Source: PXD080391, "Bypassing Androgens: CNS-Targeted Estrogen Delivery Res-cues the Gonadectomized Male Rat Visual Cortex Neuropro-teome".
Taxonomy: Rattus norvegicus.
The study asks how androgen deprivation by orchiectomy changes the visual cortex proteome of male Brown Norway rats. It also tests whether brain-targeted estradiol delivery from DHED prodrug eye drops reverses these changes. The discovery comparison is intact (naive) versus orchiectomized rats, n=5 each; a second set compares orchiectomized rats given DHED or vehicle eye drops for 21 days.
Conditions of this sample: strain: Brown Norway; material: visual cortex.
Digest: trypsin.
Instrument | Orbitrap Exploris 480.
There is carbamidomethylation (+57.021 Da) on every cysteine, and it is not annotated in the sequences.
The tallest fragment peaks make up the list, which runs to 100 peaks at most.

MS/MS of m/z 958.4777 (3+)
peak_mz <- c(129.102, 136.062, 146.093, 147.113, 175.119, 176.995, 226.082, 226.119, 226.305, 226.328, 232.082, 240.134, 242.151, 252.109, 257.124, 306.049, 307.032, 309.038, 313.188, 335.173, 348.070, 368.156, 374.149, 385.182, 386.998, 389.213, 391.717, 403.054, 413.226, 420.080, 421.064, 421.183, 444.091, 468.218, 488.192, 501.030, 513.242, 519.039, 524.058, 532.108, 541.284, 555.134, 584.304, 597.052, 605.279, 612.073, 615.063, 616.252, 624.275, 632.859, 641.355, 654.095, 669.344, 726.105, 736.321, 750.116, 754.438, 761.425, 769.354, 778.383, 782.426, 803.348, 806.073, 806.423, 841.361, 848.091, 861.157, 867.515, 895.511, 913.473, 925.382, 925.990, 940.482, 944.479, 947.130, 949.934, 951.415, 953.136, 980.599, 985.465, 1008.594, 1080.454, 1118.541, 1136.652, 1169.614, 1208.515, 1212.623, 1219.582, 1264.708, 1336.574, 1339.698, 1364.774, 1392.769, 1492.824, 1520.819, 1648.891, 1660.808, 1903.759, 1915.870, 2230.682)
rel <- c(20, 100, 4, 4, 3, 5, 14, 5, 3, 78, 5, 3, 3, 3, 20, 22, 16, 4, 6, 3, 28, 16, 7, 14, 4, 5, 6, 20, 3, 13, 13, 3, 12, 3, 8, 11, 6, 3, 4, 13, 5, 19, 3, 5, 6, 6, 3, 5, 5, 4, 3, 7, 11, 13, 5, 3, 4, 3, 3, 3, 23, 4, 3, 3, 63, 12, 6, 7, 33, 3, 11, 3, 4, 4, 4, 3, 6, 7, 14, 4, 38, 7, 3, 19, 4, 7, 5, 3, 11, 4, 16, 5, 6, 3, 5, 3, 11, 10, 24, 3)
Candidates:
  RQQQQLLIQQQQQQQQPQQNHMS (secure)
Modified residues: none | Mass error: +0.1 ppm | Bond coverage: 15 of 22 | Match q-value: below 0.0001 | From protein: Protein lin-7 homolog (Lin7a, M0R7K1) | Protein positions: 209-231 | Protein's organism: Rattus norvegicus | Neutral mass: 2872.411 Da
Peak annotations: 335.173 b5++ | 374.149 y3 | 385.182 internal-QQQ | 391.717 b6++ | 413.226 b3 | 421.183 y7++ | 468.218 internal-PQQN | 488.192 y4 | 513.242 internal-QQQQ | 541.284 b4 | 605.279 internal-PQQNH | 616.252 y5 | 632.859 b10++ | 669.344 b5 | 736.321 internal-PQQNHM | 782.426 b6 | 841.361 y7 | 867.515 a7 | 895.511 b7 | 951.415 y8-H2O | 980.599 a8 | 1008.594 b8 | 1080.454 y9-NH3 | 1136.652 b9 | 1208.515 y10-NH3 | 1264.708 b10 | 1336.574 y11-NH3 | 1364.774 a11 | 1392.769 b11 | 1492.824 a12 | 1520.819 b12 | 1648.891 b13